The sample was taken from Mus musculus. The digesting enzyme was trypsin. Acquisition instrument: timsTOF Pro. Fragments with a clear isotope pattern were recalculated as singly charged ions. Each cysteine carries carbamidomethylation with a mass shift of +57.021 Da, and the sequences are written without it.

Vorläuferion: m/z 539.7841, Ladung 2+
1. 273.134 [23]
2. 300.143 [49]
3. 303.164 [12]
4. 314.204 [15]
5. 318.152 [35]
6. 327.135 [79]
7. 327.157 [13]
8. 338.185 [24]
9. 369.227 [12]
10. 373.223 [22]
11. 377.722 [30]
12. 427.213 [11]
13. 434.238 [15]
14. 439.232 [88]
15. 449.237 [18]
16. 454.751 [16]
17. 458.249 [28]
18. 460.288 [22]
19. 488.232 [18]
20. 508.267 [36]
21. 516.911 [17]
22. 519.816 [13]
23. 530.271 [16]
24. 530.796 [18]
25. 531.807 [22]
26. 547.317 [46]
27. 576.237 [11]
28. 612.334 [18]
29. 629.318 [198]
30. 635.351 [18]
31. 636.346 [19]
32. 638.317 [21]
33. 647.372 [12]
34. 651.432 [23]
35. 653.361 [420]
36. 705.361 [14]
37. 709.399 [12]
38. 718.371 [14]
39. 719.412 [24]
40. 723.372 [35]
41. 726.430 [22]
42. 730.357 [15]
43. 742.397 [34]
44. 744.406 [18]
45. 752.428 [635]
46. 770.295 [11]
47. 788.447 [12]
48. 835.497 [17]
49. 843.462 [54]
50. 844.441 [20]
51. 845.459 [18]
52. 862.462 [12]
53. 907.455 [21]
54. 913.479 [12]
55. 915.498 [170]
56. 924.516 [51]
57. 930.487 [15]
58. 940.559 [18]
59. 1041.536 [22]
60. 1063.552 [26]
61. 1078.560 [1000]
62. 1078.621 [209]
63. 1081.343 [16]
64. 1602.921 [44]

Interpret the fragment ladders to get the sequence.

The precursor is at m/z 539.7841, its charge is 2+, and its neutral mass is 1077.554 Da.

y ladder from the C-terminus, baseline water + proton = 19.018:
y2 338.185: +319.167 = perhaps R + Y (order unknown)
y3 439.232: +101.047 = T
y? 653.361: +214.129 = perhaps L/I + T (order unknown)
y? 752.428: +99.067 = V
y? 915.498: +163.070 = Y
Spacing between the final y ion and MH+: 163.06 = Y

Result: YYV[214.129]T[319.167], incomplete where a mass is shown.

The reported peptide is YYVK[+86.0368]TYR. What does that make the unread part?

- K[+86.0368]: calculated 214.132, observed 214.129
- YR: calculated 319.164, observed 319.167
Peptide mass: 1077.549 Da (calculated).

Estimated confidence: 90%
What each peak is:
327.14	b2
338.19	y2
439.23	y3
449.24	y6-H2O++
458.25	y6++
635.35	y4-H2O
636.35	y4-NH3
653.36	y4
723.37	b5-H2O
752.43	y5
915.50	y6
1078.56	precursor